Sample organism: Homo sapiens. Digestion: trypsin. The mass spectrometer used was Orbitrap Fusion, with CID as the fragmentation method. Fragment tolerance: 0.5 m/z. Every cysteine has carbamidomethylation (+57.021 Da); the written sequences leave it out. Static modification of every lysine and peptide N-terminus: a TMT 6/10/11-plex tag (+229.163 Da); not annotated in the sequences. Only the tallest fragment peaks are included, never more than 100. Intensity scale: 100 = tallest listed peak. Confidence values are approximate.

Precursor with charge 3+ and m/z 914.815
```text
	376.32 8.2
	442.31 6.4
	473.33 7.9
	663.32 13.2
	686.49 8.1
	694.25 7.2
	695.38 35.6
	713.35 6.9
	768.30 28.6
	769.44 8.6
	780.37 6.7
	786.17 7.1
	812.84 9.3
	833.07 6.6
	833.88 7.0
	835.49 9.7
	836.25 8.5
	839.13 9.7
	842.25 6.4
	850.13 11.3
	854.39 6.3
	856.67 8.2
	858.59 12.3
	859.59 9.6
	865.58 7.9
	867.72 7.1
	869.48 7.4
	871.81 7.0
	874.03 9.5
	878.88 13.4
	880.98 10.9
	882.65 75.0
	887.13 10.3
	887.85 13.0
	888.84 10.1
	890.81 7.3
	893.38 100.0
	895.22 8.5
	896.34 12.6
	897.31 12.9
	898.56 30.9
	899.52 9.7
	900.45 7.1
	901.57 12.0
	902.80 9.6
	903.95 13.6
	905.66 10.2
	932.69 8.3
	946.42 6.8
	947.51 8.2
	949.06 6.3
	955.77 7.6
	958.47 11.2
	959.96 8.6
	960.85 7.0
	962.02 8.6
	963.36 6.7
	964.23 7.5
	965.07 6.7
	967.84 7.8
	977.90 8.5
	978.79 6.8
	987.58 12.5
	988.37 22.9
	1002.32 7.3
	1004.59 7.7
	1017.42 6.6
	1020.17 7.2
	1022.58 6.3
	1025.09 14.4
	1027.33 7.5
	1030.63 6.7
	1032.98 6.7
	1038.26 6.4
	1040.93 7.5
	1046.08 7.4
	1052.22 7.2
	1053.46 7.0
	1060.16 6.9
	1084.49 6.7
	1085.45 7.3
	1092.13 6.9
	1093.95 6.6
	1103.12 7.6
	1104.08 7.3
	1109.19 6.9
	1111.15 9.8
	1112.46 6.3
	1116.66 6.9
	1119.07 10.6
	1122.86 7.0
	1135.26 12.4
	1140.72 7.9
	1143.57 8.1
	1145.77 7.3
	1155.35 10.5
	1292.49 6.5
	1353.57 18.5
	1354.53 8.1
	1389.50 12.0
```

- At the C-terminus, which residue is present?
  Lysine (K)

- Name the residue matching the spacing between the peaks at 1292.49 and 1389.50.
  The observed gap, 97.01, agrees with the residue mass of proline (P), 97.05.

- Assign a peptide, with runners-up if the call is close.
  VLPNDPVFLEPHEEM[Oxidation]TLCK
P(correct): 99%
Runners-up: n/a

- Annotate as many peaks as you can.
  b2 = 442.31, y9++ = 695.38, b5 = 768.30, b5 13C = 769.44, y12-H2O++ = 880.98, y5 = 897.31, b7-H2O = 946.42, y7 = 1155.35, y8 = 1292.49, b10 = 1353.57, b10 13C = 1354.53, y9 = 1389.50

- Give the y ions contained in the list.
  y5, y7, y8 and y9.